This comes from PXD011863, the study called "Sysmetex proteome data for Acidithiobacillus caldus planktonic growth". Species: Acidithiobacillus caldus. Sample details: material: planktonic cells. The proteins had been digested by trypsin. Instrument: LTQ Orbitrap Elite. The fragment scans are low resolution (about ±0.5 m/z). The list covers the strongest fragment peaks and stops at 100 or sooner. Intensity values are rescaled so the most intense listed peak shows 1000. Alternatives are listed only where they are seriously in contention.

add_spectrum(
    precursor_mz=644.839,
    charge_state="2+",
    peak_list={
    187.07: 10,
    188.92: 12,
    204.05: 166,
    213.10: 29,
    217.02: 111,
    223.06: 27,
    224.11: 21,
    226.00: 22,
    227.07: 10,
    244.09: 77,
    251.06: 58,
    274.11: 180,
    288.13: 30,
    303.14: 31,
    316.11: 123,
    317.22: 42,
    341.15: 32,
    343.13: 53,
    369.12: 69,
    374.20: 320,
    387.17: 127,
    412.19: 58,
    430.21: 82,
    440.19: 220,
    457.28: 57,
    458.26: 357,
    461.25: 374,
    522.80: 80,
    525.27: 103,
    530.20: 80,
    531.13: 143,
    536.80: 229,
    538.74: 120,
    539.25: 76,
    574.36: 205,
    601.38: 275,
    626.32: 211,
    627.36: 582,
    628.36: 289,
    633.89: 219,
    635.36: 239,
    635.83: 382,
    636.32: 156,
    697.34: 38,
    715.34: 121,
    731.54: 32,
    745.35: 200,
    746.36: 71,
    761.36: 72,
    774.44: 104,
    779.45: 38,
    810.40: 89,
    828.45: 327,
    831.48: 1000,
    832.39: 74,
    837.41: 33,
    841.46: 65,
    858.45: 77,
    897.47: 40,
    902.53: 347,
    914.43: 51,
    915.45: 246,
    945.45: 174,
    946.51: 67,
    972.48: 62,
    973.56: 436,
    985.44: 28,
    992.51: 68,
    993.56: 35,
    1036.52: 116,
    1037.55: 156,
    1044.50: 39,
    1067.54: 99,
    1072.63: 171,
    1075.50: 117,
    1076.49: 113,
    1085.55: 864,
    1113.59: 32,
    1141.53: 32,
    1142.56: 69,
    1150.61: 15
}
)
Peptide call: SEVAAGEALSGIGK (0.99)
Modifications: none | Formula: C54H93N15O21 | Matched intensity: 63% | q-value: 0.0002 | Precursor neutral mass: 1287.663 Da | Order taken from the database: E7-A8
Interpreted peaks: 204.05: y2 +GK, 317.22: y3 +I, 374.20: y4 +G, 461.25: y5 +S, 574.36: y6 +L, 774.44: y8 +EA, 831.48: y9 +G, 902.53: y10 +A, 973.56: y11 +A, 1072.63: y12 +V, 536.80: y12(2+), 601.38: y13(2+) +E, 217.02: b2 +SE, 316.11: b3 +V, 387.17: b4 +A, 458.26: b5 +A, 715.34: b8 +GEA, 828.45: b9 +L, 915.45: b10 +S, 972.48: b11 +G, 1085.55: b12 +I, 1142.56: b13 +G, 187.07: y2-17, 369.12: b4-18, 440.19: b5-18, 626.32: b7-18, 697.34: b8-18, 810.40: b9-18, 897.47: b10-18, 1067.54: b12-18, 288.13: a3, 430.21: a5, 635.83: precursor-18(2+), 832.39: y9 M+1